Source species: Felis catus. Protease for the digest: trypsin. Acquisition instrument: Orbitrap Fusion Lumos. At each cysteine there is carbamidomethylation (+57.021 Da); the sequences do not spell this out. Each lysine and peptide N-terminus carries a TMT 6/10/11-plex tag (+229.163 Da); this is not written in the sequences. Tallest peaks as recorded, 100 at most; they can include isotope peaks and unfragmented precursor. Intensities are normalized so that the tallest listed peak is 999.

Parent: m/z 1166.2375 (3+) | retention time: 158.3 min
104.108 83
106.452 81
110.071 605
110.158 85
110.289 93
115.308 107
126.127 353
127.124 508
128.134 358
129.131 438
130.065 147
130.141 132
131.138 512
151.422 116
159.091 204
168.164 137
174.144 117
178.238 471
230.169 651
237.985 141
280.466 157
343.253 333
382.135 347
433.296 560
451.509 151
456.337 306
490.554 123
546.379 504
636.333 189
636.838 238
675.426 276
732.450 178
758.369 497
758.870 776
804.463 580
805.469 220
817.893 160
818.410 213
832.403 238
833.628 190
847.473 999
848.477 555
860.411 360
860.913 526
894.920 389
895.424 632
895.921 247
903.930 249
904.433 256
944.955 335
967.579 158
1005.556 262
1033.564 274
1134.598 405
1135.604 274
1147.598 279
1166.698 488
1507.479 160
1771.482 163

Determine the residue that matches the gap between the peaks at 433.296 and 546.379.
A difference of 113.083 is observed; it matches leucine or isoleucine (L/I), residue mass 113.084.

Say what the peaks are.
433.296 -> y2 +GK, 546.379 -> y3 +L, 675.426 -> y4 +E, 804.463 -> y5 +E, 1147.598 -> y8 +DEV, 343.253 -> b1 +L, 456.337 -> b2 +L, 732.450 -> b4 +FE, 847.473 -> b5 +D, 1033.564 -> b6 +W, 1134.598 -> b7 +T, 636.333 -> b8++ +H, 758.369 -> b10++ +ED, 860.411 -> b12++ +FG, 903.930 -> b13++ +S, 894.920 -> b13-H2O++, 1005.556 -> a6, 382.135 -> int. HED, 110.071 -> imm. H, 159.091 -> imm. W, 230.169 -> tag ion, 126.127 -> reporter, 127.124 -> reporter, 128.134 -> reporter, 129.131 -> reporter, 130.141 -> reporter, 131.138 -> reporter, 636.838 -> b8++ iso1, 758.870 -> b10++ iso1, 805.469 -> y5 iso1, 848.477 -> b5 iso1, 860.913 -> b12++ iso1, 895.424 -> b13-H2O++ iso1, 895.921 -> b13-H2O++ iso2, 904.433 -> b13++ iso1, 1135.604 -> b7 iso1

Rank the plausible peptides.
LLFEDWTHEDFGSVLDSEDEVEELGK, probability 0.99